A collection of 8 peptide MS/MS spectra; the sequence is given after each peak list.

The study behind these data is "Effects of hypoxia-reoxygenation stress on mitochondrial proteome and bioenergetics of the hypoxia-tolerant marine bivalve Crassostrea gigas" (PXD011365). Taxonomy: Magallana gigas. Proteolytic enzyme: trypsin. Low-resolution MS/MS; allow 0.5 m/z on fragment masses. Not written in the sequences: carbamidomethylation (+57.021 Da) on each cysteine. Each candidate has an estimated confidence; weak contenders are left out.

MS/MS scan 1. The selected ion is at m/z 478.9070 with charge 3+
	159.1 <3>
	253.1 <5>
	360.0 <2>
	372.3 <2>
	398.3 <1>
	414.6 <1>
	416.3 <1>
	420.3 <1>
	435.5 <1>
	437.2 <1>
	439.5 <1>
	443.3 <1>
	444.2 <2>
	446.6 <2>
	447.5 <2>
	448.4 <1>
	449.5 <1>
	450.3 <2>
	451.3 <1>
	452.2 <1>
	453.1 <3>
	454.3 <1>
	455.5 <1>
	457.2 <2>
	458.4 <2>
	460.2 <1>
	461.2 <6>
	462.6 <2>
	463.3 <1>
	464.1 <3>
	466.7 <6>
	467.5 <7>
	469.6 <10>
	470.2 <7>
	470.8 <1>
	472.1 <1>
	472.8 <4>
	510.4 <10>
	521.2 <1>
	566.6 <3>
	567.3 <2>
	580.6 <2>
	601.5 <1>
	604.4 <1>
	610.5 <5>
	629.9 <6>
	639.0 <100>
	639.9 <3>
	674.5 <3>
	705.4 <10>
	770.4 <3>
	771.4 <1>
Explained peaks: y10(2+) (510.4); y12(2+) (610.5); y13(2+) (639.0); y14(2+) (674.5); b2 (159.1); b11(2+) (472.8)
Likeliest peptide: SAGSIPGEGSTSEKK (fairly high, 90%)
Precursor mass error: -0.4 ppm
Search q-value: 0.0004

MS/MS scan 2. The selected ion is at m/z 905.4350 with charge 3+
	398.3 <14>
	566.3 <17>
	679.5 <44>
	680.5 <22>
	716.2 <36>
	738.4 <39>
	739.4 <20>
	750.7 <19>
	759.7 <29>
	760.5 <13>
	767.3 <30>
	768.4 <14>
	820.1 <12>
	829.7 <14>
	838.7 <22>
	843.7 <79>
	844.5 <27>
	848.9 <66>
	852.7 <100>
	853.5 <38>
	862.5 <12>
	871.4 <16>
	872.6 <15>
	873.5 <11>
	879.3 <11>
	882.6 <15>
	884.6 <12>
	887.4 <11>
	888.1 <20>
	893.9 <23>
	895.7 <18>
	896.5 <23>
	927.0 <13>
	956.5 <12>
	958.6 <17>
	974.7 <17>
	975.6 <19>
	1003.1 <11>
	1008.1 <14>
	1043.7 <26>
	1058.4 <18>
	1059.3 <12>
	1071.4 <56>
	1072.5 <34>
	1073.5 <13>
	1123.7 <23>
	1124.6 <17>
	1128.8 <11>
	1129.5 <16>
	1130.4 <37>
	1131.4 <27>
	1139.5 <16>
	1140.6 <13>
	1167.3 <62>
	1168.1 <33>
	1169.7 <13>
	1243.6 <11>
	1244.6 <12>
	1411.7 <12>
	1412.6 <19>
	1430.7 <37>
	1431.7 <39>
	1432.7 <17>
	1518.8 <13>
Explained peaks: y7 (767.3); y8 (895.7); y9 (1058.4); y10 (1129.5); y13(2+) (750.7); y17(2+) (958.6); y19(2+) (1043.7); y20(2+) (1123.7); y21(2+) (1167.3); y23(3+) (848.9); b18(2+) (974.7); b19(2+) (1003.1); b22(2+) (1169.7); b16-H2O(2+) (820.1); y7 M+1 (768.4); y9 M+1 (1059.3)
Likeliest peptide: NGPISCGIDATEKLEAYQGGIYTEK (fairly high, 90%)
Precursor mass error: -2.7 ppm
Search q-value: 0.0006

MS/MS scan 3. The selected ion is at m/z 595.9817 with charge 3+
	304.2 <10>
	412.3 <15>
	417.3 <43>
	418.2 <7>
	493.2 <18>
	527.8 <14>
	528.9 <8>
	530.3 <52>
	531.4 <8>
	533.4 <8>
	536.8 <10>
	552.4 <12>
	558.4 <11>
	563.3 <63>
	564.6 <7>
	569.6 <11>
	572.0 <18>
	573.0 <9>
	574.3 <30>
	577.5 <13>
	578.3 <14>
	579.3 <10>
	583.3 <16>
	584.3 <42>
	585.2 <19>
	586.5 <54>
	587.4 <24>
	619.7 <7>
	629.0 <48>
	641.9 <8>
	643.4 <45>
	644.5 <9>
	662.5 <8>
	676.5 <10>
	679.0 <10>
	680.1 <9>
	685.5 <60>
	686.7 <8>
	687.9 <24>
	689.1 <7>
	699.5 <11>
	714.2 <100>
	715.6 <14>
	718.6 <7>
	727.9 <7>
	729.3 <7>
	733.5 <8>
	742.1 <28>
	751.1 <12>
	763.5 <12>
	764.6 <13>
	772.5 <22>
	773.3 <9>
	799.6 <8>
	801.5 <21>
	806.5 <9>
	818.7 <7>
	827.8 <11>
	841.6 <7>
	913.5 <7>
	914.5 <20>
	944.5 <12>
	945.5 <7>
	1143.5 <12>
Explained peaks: y2 (304.2); y3 (417.3); y4 (530.3); y5 (643.4); y6 (714.2); y7 (801.5); y14(2+) (687.9); b5 (412.3); b11 (914.5); b12(2+) (493.2); b13(2+) (536.8); b14 (1143.5); b15(2+) (629.0); b16(2+) (685.5); b17(2+) (742.1); b18(2+) (806.5); y14-H2O(2+) (679.0); y17-H2O(2+) (799.6); b13-H2O(2+) (527.8); b14-H2O(2+) (563.3); b15-H2O(2+) (619.7); b16-H2O(2+) (676.5); b14(2+) or b6 (572.0); y3 M+1 (418.2); y4 M+1 (531.4); y5 M+1 (644.5)
Likeliest peptide: GLAGICNGGGGASAILIER (high, 99%)
Precursor mass error: +1.7 ppm
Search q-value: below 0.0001

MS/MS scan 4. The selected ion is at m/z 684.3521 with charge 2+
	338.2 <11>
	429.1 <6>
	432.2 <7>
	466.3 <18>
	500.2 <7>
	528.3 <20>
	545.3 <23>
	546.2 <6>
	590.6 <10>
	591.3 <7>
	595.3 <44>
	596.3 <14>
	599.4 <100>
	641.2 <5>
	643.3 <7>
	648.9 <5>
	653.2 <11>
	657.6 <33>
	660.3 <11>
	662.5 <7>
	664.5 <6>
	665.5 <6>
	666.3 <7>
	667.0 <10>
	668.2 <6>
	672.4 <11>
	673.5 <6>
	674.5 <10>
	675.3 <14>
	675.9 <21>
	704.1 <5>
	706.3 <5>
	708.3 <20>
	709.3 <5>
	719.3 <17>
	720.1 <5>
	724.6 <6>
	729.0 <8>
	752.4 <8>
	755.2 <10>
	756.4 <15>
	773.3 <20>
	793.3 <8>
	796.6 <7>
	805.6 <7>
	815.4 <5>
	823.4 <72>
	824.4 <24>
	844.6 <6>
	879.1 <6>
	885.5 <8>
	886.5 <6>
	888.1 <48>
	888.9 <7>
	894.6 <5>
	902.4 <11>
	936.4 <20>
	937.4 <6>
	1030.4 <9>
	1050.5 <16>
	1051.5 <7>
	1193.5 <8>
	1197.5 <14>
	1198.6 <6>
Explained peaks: y2 (338.2); y3 (466.3); y4 (595.3); y5 (708.3); y6 (823.4); y7 (936.4); y8 (1050.5); y9 (1197.5); y9(2+) (599.4); y10(2+) (648.9); b4 (432.2); b5 (545.3); b6 (660.3); b7 (773.3); b8 (902.4); b9 (1030.4); b10 (1193.5); b5-NH3 (528.3); b6-NH3 (643.3); b7-NH3 (756.4); b8-NH3 (885.5); precursor-H2O(2+) (675.3); b5 M+1 (546.2); y4 M+1 (596.3); y5 M+1 (709.3); y6 M+1 (824.4); y7 M+1 (937.4); y8 M+1 (1051.5); y9 M+1 (1198.6)
Likeliest peptide: AVFNLDIEQYR (high, 99%)
Precursor mass error: +1.1 ppm
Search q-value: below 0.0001
Taxon: Magallana gigas

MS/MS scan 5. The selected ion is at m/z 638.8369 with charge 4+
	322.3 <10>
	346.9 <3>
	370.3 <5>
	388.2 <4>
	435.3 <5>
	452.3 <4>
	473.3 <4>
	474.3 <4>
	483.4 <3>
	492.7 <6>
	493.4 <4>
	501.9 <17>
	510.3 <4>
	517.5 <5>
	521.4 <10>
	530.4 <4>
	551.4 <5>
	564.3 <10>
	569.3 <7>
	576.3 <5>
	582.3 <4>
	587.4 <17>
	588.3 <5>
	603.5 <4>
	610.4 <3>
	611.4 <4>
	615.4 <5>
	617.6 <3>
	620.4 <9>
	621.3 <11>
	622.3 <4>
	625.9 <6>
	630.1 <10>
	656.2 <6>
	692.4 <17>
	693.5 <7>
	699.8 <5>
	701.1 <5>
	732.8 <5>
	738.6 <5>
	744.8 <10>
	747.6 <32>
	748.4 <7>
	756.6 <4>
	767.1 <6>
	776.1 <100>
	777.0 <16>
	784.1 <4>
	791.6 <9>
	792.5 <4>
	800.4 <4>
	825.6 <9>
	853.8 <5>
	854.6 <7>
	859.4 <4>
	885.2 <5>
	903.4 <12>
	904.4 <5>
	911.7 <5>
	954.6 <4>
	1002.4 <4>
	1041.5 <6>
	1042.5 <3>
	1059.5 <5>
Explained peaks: y2 (322.3); y3 (435.3); y4 (564.3); y5 (692.4); y7 (954.6); y12(2+) (747.6); y13(2+) (776.1); y14(2+) (825.6); y16(2+) (911.7); b5 (474.3); b6 (587.4); b10 (903.4); b11 (1002.4); b11(2+) (501.9); b15(2+) (699.8); b6-H2O (569.3); y8(2+) or b12-H2O(2+) (521.4); b6 M+1 (588.3); y5 M+1 (693.5); b10 M+1 (904.4)
Likeliest peptide: TTVTALSGDGVGPELLSYVQEIFR (high, 99%)
Precursor mass error: +0.6 ppm
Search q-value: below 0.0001

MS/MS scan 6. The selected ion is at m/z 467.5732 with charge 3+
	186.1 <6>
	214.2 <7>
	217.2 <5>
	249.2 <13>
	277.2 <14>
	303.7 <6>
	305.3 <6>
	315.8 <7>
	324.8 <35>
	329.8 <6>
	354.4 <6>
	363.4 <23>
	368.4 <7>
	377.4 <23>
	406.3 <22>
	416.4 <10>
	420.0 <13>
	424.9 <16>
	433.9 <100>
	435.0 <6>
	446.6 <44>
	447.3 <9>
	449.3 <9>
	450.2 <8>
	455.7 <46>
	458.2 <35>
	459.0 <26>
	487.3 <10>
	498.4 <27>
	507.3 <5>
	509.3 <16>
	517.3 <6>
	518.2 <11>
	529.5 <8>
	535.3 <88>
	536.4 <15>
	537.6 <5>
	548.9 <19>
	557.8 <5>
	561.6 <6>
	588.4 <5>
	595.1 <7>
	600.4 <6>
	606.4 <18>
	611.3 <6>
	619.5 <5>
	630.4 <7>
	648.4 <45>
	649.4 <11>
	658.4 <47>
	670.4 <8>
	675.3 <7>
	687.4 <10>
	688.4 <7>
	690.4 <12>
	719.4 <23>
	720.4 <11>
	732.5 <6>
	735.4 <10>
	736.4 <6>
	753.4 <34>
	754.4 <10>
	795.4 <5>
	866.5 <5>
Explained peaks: y3 (305.3); y4 (406.3); y5 (535.3); y6 (648.4); y6(2+) (324.8); y7 (795.4); y8(2+) (446.6); b4 (509.3); b5 (606.4); b5(2+) (303.7); b6 (753.4); b6(2+) (377.4); b7 (866.5); b7(2+) (433.9); b8(2+) (498.4); b9(2+) (548.9); y5-H2O (517.3); y5-NH3 (518.2); y6-H2O (630.4); b2-H2O (249.2); b5-H2O (588.4); b6-H2O (735.4); b7-H2O(2+) or y11(3+) (424.9); y5 M+1 (536.4); y6 M+1 (649.4); b6-H2O M+1 (736.4); b6 M+1 (754.4)
Likeliest peptide: EHEIPFLETSAK (high, 99%)
Precursor mass error: -0.4 ppm
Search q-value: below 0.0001

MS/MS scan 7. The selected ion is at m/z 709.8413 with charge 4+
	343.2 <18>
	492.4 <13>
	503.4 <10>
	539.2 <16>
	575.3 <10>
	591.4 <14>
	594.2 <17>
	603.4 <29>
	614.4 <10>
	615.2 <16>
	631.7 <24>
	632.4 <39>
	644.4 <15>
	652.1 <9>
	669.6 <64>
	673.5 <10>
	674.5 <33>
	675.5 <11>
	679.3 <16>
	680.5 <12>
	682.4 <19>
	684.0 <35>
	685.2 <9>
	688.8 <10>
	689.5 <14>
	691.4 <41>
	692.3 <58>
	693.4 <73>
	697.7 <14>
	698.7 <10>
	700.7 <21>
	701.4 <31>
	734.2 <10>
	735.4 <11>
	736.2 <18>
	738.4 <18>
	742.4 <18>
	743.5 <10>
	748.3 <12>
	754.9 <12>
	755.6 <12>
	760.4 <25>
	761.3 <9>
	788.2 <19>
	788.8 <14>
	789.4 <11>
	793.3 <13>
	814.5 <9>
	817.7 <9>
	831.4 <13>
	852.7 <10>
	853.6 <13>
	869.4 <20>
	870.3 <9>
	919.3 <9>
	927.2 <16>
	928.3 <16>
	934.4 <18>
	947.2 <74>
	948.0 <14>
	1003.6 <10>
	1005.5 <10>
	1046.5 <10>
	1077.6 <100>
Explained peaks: y5 (575.3); y6 (632.4); y8 (760.4); y9 (831.4); b15(2+) (817.7); b18(2+) (947.2); b19(2+) (1003.6); b19(3+) (669.6); b20(3+) (693.4); y8 M+1 (761.3)
Likeliest peptide: FSHDSDPEVAHNAILAMGIAGAGTNNAR (fairly high, 90%)
Precursor mass error: +0.1 ppm
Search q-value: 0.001

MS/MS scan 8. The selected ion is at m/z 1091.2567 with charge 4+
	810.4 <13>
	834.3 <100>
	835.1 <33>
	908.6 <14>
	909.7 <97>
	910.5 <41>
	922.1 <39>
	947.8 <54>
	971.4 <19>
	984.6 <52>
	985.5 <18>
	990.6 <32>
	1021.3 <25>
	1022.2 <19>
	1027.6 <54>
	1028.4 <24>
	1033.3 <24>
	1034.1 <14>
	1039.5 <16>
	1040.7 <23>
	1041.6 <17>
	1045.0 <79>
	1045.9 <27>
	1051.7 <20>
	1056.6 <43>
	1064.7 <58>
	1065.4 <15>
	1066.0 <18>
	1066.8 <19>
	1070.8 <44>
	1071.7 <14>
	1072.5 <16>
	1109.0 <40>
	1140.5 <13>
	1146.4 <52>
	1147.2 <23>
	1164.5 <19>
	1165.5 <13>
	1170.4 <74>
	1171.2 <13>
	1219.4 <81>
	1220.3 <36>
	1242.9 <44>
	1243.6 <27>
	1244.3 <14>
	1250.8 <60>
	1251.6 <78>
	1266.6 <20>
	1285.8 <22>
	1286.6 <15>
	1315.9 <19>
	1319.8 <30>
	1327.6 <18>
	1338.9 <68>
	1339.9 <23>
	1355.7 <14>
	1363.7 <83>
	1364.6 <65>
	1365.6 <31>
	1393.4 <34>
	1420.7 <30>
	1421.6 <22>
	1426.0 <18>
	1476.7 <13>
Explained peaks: y21(2+) (1250.8); y21(3+) (834.3); y23(2+) (1363.7); y23(3+) (909.7); y24(2+) (1420.7); y24(3+) (947.8); y27(3+) (1070.8); y32(3+) (1242.9); y33(3+) (1285.8); b10 (1039.5); b12 (1266.6); b19-H2O(2+) (1051.7); b21(2+) or y29(3+) (1146.4)
Likeliest peptide: VSYGTEAFAINLQQNPEPCDGEVAFHFNPRPGEQQCVR (fairly high, 90%)
Precursor mass error: -0.9 ppm
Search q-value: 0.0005